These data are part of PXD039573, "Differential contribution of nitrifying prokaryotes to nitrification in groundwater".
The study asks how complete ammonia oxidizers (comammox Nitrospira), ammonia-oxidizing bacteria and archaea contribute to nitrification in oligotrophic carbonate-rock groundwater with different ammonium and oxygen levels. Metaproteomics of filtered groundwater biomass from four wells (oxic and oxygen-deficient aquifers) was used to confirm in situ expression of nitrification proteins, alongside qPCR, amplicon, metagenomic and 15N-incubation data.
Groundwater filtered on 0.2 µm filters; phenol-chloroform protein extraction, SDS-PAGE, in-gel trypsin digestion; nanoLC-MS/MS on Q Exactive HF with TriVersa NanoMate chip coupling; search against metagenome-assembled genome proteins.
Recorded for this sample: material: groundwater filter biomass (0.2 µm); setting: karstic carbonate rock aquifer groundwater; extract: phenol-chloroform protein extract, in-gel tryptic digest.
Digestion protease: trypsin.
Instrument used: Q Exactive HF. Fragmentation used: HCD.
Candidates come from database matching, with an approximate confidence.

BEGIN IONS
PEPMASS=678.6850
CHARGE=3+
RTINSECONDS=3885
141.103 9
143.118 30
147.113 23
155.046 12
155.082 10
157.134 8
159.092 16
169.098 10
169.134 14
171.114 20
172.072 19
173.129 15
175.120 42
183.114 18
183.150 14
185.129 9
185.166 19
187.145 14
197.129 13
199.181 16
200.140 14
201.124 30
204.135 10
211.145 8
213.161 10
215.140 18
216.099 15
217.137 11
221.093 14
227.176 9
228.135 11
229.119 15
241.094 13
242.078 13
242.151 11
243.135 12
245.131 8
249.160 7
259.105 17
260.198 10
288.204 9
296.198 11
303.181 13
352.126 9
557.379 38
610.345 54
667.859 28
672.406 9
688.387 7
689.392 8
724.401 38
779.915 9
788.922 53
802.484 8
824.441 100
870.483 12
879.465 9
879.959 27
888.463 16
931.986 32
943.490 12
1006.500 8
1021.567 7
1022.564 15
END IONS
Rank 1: GNSQAELDYLRDDLGLVR, probability 99%
Molecular formula: C86H140N26O31
Precursor mass error: +7.6 ppm
Bond coverage: 10 of 17
Observed mass: 2033.033 Da
Stretches of unproven order: G1-N2, Y9-D12, L14-V17
Fragment matches: 143.12 (LG-CO internal); 155.05 (b2-NH3); 171.11 (LG internal); 172.07 (b2); 175.12 (y1); 185.17 (LV-CO internal); 201.12 (LD-CO internal); 213.16 (LV internal); 215.14 (EL-CO internal); 216.10 (SQ internal); 229.12 (LD internal); 241.09 (b3-H2O); 242.08 (b3-NH3); 243.14 (EL internal); 259.11 (b3); 557.38 (y5); 610.35 (y10²⁺); 667.86 (y11²⁺); 672.41 (y6); 724.40 (y12²⁺); 779.92 (y13-H2O²⁺); 788.92 (y13²⁺); 824.44 (y14²⁺); 879.47 (y15-H2O²⁺); 879.96 (y15-NH3²⁺); 888.46 (y15²⁺); 931.99 (y16²⁺)